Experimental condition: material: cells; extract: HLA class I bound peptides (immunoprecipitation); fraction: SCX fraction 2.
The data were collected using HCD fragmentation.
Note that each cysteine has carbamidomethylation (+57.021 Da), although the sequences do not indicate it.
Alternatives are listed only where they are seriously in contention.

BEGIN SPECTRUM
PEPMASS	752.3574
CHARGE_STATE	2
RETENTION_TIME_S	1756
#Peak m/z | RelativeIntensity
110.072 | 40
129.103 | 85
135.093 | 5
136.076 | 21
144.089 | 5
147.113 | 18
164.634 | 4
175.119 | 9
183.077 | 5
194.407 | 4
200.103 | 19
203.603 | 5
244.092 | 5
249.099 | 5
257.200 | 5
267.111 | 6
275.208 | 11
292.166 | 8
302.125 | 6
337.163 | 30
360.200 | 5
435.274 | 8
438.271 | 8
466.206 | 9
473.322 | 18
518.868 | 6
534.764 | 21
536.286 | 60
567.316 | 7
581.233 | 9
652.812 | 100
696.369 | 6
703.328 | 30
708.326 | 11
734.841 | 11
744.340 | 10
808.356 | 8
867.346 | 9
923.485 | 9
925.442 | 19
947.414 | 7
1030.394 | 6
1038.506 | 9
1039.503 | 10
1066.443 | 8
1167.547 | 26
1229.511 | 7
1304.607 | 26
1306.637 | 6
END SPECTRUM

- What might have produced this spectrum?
  AQHEDQVEQ(+0.98)YKK, 99%

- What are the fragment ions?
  [(147.113, "y1"), (275.208, "y2"), (438.271, "y3"), (567.316, "y4"), (923.485, "y7"), (1038.506, "y8"), (1167.547, "y9"), (1304.607, "y10"), (652.812, "y10++"), (200.103, "b2"), (337.163, "b3"), (466.206, "b4"), (581.233, "b5"), (808.356, "b7"), (1066.443, "b9"), (1229.511, "b10"), (129.103, "y1-H2O"), (708.326, "y11-NH3++"), (183.077, "b2-NH3"), (244.092, "DQ internal"), (249.099, "HE-H2O internal"), (267.111, "HE internal"), (292.166, "YK internal"), (110.072, "imm H"), (136.076, "imm Y"), (1039.503, "y8 isotope")]

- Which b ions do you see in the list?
  b2, b3, b4, b5, b7, b9 and b10.

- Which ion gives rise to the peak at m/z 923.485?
  The ion observed at m/z 923.485 is y7. It represents the last 7 residues (QVEQYKK), charge 1+.